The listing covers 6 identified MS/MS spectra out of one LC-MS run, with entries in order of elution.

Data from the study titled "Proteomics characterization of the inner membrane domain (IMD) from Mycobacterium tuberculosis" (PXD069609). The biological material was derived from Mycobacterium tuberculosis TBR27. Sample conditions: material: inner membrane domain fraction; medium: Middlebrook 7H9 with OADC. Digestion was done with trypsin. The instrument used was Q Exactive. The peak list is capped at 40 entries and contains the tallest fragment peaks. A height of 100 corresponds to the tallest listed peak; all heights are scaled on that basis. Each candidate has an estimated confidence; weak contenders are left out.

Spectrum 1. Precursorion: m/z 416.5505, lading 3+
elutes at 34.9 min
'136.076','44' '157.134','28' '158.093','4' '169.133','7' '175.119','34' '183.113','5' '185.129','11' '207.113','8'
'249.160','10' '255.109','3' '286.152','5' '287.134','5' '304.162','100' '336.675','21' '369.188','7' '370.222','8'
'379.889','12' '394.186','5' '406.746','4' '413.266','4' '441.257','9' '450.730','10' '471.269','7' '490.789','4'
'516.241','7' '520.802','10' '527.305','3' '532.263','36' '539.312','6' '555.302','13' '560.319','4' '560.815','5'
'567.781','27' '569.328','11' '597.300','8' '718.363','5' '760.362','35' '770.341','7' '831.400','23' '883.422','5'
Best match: LAYLDRPDER 0.99
Calculated monoisotopic mass: 1246.6306 Da
Explained intensity: 64%
Bond coverage: 8 of 9
Annotation:
m/z 136.076: immonium Y
m/z 157.134: a2+
m/z 158.093: y1-NH3+
m/z 175.119: y1+
m/z 185.129: b2+
m/z 286.152: y2-H2O+
m/z 287.134: y2-NH3+
m/z 304.162: y2+
m/z 336.675: y5++
m/z 369.188: internal DRP
m/z 394.186: y6++
m/z 450.730: y7++
m/z 516.241: y4+
m/z 532.263: y8++
m/z 567.781: y9++
m/z 770.341: y6-NH3+
m/z 883.422: y7-NH3+

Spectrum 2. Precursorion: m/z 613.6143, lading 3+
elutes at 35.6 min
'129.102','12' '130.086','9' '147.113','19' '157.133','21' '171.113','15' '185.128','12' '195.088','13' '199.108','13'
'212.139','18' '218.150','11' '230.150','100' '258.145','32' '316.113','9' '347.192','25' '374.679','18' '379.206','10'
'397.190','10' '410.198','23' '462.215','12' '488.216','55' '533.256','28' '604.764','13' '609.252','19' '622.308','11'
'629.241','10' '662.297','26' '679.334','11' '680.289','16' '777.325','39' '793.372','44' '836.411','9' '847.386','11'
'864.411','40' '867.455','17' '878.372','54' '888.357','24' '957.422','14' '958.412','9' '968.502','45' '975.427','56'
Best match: AIGHGWGNAPTDEADAEK 0.99
Calculated monoisotopic mass: 1837.8231 Da
Explained intensity: 67%
Bond coverage: 13 of 17
Annotation:
m/z 129.102: y1-H2O+
m/z 130.086: y1-NH3+
m/z 147.113: y1+
m/z 157.133: a2+
m/z 171.113: internal IG
m/z 185.128: b2+
m/z 195.088: internal GH
m/z 199.108: internal PT
m/z 258.145: y2-H2O+
m/z 316.113: internal DEA
m/z 347.192: y3+
m/z 379.206: b4+
m/z 397.190: b8++
m/z 462.215: y4+
m/z 488.216: y9++
m/z 533.256: y5+
m/z 622.308: b6+
m/z 629.241: internal PTDEAD
m/z 662.297: y6+
m/z 679.334: b7+
m/z 777.325: y7+
m/z 793.372: b8+
m/z 836.411: a9+
m/z 847.386: b9-NH3+
m/z 864.411: b9+
m/z 878.372: y8+
m/z 957.422: y9-H2O+
m/z 958.412: y9-H2O+ isotope
m/z 975.427: y9+

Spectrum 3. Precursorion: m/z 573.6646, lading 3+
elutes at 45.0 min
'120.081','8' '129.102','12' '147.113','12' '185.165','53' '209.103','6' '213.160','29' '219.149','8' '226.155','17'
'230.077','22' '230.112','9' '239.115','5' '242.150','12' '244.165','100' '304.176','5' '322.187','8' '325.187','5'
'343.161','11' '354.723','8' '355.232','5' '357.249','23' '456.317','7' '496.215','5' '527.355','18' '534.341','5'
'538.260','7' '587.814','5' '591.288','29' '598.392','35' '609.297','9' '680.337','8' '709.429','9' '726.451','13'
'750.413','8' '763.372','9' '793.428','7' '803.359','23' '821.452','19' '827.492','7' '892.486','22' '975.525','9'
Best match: VLLAHTDAATQAAVLPK 0.99
Calculated monoisotopic mass: 1717.9727 Da
Explained intensity: 73%
Bond coverage: 12 of 16
Annotation:
m/z 129.102: y1-H2O+
m/z 147.113: y1+
m/z 185.165: a2+
m/z 209.103: internal AH
m/z 213.160: b2+
m/z 226.155: y2-H2O+
m/z 230.112: internal TQ
m/z 239.115: internal HT
m/z 242.150: internal AAV
m/z 244.165: y2+
m/z 322.187: internal LAH
m/z 355.232: internal AAVL
m/z 357.249: y3+
m/z 456.317: y4+
m/z 527.355: y5+
m/z 534.341: b5+
m/z 587.814: b12-H2O++
m/z 598.392: y6+
m/z 709.429: y7-NH3+
m/z 726.451: y7+
m/z 750.413: b7+
m/z 821.452: b8+
m/z 827.492: y8+
m/z 892.486: b9+
m/z 975.525: b10-H2O+

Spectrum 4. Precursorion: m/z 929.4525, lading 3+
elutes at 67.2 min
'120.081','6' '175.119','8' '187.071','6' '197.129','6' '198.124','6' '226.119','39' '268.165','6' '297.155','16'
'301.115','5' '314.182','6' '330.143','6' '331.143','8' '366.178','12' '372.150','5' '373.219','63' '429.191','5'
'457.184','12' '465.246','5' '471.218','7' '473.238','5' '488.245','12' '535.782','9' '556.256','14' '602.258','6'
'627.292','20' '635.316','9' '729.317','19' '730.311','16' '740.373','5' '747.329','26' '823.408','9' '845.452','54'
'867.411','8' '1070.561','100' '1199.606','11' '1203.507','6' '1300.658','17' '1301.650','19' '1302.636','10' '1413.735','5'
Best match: EFAGENVPQAC[Carbamidomethyl]VAITEPQPLFDPTR 0.90
Calculated monoisotopic mass: 2785.3381 Da
Explained intensity: 90%
Bond coverage: 11 of 24
Annotation:
m/z 120.081: immonium F
m/z 175.119: y1+
m/z 187.071: internal GE
m/z 197.129: internal VP
m/z 198.124: internal PQ-CO
m/z 226.119: internal PQ
m/z 297.155: internal PQA
m/z 301.115: internal GEN
m/z 330.143: b3-H2O+
m/z 331.143: internal AC[Carbamidomethyl]V
m/z 372.150: internal AGEN
m/z 373.219: y3+
m/z 457.184: internal PQAC[Carbamidomethyl]
m/z 471.218: y4-NH3+
m/z 473.238: internal PLFD
m/z 488.245: y4+
m/z 535.782: y9++
m/z 556.256: internal PQAC[Carbamidomethyl]V
m/z 627.292: internal PQAC[Carbamidomethyl]VA
m/z 635.316: y5+
m/z 729.317: b7-H2O+
m/z 730.311: b7-NH3+
m/z 747.329: b7+
m/z 845.452: y7+
m/z 1070.561: y9+
m/z 1199.606: y10+
m/z 1203.507: b11+
m/z 1300.658: y11+
m/z 1301.650: y11+ isotope
m/z 1302.636: y11+ 2nd isotope
m/z 1413.735: y12+

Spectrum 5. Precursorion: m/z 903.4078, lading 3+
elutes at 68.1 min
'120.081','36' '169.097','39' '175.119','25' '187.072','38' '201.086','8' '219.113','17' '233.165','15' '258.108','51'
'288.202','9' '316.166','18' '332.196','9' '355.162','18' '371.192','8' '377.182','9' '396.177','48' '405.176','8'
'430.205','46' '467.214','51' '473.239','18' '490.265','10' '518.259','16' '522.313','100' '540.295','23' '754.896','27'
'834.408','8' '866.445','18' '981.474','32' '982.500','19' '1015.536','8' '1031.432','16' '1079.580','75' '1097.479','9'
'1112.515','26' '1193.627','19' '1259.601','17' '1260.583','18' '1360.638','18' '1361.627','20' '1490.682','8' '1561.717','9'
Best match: GEAFLLQGGDC[Carbamidomethyl]AETFMDNTEPHIR 0.99
Calculated monoisotopic mass: 2707.2007 Da
Explained intensity: 46%
Bond coverage: 11 of 23
Annotation:
m/z 120.081: immonium F
m/z 175.119: y1+
m/z 187.072: b2+
m/z 201.086: internal EA
m/z 219.113: internal AF
m/z 258.108: b3+
m/z 288.202: y2+
m/z 332.196: internal AFL
m/z 377.182: a4+
m/z 405.176: b4+
m/z 490.265: a5+
m/z 518.259: b5+
m/z 522.313: y4+
m/z 866.445: y7+
m/z 981.474: y8+
m/z 1112.515: y9+
m/z 1360.638: y11+
m/z 1361.627: y11+ isotope

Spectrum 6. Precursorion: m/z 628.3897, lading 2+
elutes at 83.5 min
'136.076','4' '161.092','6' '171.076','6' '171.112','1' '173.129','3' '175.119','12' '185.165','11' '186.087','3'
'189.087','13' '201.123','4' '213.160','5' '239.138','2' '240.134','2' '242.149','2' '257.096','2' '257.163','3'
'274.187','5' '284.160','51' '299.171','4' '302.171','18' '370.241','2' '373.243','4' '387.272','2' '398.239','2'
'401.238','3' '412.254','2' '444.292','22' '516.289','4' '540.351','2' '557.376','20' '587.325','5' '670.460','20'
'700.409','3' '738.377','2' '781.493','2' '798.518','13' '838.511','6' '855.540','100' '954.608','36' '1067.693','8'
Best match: TSLVGQLIGLVR 0.99
Calculated monoisotopic mass: 1254.7660 Da
Explained intensity: 94%
Bond coverage: 10 of 11
Annotation:
m/z 161.092: a2+
m/z 171.076: b2-H2O+
m/z 171.112: internal IG
m/z 173.129: internal SL-CO
m/z 175.119: y1+
m/z 185.165: internal LV-CO
m/z 186.087: internal GQ
m/z 189.087: b2+
m/z 201.123: internal SL
m/z 213.160: internal LV
m/z 242.149: internal QL
m/z 257.163: y2-NH3+
m/z 274.187: y2+
m/z 284.160: b3-H2O+
m/z 299.171: internal GQL
m/z 302.171: b3+
m/z 370.241: y3-NH3+
m/z 373.243: a4+
m/z 387.272: y3+
m/z 398.239: internal LVGQ
m/z 401.238: b4+
m/z 412.254: internal GQLI
m/z 444.292: y4+
m/z 540.351: y5-NH3+
m/z 557.376: y5+
m/z 670.460: y6+
m/z 781.493: y7-NH3+
m/z 798.518: y7+
m/z 838.511: y8-NH3+
m/z 855.540: y8+
m/z 954.608: y9+
m/z 1067.693: y10+